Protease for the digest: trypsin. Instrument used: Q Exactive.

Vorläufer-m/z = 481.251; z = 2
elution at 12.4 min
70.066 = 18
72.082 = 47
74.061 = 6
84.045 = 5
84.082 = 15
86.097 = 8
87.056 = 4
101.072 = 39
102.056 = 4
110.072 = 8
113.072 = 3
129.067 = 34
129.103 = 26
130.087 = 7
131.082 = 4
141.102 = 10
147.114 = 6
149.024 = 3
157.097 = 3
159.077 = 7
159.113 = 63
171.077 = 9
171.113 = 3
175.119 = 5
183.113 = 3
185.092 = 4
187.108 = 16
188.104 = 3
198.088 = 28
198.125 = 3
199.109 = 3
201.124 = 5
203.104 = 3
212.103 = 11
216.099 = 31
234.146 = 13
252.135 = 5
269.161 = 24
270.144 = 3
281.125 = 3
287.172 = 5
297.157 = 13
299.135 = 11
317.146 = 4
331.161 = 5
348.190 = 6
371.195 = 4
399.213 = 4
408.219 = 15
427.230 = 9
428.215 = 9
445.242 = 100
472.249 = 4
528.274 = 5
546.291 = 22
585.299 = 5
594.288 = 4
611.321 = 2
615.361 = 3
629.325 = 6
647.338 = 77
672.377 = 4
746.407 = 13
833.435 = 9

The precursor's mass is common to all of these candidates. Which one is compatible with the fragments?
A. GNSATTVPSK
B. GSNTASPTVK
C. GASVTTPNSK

Candidate C, GASVTTPNSK. b and y ions with a match: 2 for A, 1 for B and 10 for C.

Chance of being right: 0.99
Assignments: imm P 70.066, imm V 72.082, imm T 74.061, imm K-NH3 84.082, imm N 87.056, a2 101.072, b2 129.067, y1-H2O 129.103, y1-NH3 130.087, int. AS-CO 131.082, y1 147.114, int. AS 159.077, int. SV-CO 159.113, int. TP-CO 171.113, int. VT-H2O 183.113, int. TT-H2O 185.092, int. SV 187.108, a3 188.104, b3-H2O 198.088, int. TP 199.109, int. VT 201.124, int. TT 203.104, int. PN 212.103, b3 216.099, y2 234.146, int. PNS-H2O 281.125, b4-H2O 297.157, int. PNS 299.135, y3-NH3 331.161, y3 348.190, y8-H2O²⁺ 408.219, y4-H2O 427.230, y4-NH3 428.215, y4 445.242, precursor-H2O²⁺ 472.249, y5-H2O 528.274, y5 546.291, y6-H2O 629.325, y6 647.338, y7 746.407, y8 833.435